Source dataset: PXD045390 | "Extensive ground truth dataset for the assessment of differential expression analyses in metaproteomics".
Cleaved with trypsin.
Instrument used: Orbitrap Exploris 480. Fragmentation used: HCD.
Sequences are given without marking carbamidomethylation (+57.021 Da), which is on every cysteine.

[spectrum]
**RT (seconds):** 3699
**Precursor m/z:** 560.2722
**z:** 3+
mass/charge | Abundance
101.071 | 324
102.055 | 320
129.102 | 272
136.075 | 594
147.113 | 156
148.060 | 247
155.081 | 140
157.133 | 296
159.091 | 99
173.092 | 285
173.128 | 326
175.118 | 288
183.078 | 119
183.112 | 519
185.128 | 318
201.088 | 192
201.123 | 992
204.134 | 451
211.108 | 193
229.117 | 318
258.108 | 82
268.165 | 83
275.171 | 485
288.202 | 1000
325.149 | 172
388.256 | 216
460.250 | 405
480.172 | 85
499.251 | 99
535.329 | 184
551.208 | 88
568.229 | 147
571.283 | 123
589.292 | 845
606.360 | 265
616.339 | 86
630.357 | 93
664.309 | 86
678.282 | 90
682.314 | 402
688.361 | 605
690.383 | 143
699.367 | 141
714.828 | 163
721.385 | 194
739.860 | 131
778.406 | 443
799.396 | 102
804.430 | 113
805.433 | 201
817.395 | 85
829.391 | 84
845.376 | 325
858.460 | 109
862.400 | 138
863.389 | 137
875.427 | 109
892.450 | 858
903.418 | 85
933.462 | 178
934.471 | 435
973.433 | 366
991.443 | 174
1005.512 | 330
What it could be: {"EAIDRDYQVEGDLR": "almost certain"}
Modified residues: none; Elemental formula: C70H111N21O27; Mass error: -0.6 ppm; Intensity explained: 39%; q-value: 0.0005
Peaks accounted for:
- immonium Q, 101.071
- a1, 102.055
- immonium Y, 136.075
- a2, 173.092
- y1, 175.118
- b2-18, 183.078
- b2, 201.088
- y2, 288.202
- y4, 460.250
- y5-18, 571.283
- y5, 589.292
- b6-18, 682.314
- y6, 688.361
- y12(2+), 739.860
- y7-17, 799.396
- b7-18, 845.376
- b7, 863.389
- b8-18, 973.433
- b8, 991.443
Probable second peptide in the scan: EVNGDAFIAGK, charge 2, m/z 560.78; its peaks: y1 147.113, y2 204.134, b2 229.117, y3 275.171, y4 388.256, y6 606.360, y7 721.385, y8 778.406, y9 892.450